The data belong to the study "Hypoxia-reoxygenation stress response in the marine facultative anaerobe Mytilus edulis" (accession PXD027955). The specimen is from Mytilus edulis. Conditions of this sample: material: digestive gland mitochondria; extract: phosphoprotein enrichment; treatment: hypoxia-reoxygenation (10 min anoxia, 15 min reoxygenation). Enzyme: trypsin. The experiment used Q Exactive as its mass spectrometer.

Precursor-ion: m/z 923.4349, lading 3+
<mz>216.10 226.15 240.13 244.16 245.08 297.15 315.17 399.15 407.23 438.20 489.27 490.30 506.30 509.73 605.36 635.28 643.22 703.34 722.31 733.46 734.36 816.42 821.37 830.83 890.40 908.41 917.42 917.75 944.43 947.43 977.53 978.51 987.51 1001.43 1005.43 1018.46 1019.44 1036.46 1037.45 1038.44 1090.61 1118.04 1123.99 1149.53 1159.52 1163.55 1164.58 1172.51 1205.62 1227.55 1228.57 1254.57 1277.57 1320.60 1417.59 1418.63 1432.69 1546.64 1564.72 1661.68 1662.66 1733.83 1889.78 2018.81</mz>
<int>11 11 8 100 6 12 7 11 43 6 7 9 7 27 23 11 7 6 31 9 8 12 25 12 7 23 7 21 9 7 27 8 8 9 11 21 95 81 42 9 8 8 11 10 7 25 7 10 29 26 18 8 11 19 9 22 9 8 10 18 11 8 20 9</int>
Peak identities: 216.10 (b2), 226.15 (y2-H2O), 244.16 (y2), 245.08 (DE internal), 297.15 (b3-H2O), 315.17 (b3), 399.15 (DPAD internal), 407.23 (y3), 489.27 (y8²⁺), 490.30 (KVVY internal), 506.30 (y4), 509.73 (b9-H2O²⁺), 605.36 (y5), 643.22 (PADDED internal), 733.46 (y6), 830.83 (b15-H2O²⁺), 917.42 (prec-H2O³⁺), 917.75 (prec-NH3³⁺), 977.53 (y8), 1018.46 (b9-H2O), 1019.44 (b9-NH3), 1036.46 (b9), 1090.61 (y9), 1227.55 (y21²⁺), 1254.57 (b22-NH3²⁺), 1320.60 (y23²⁺), 1417.59 (b13-NH3), 1432.69 (y12-NH3), 1546.64 (b14-NH3), 1564.72 (y13), 1889.78 (b17-NH3), 2018.81 (b18-NH3)
Leading candidate: QSVSAERYDPADDEDLDEKVVYPK
Conf.: secure, 99%
Calculated monoisotopic mass: 2767.2824 Da; Matched intensity: 61%; Source protein: PRKAR (MEDL_1603, A0A8S3PWV4); Location: 170-193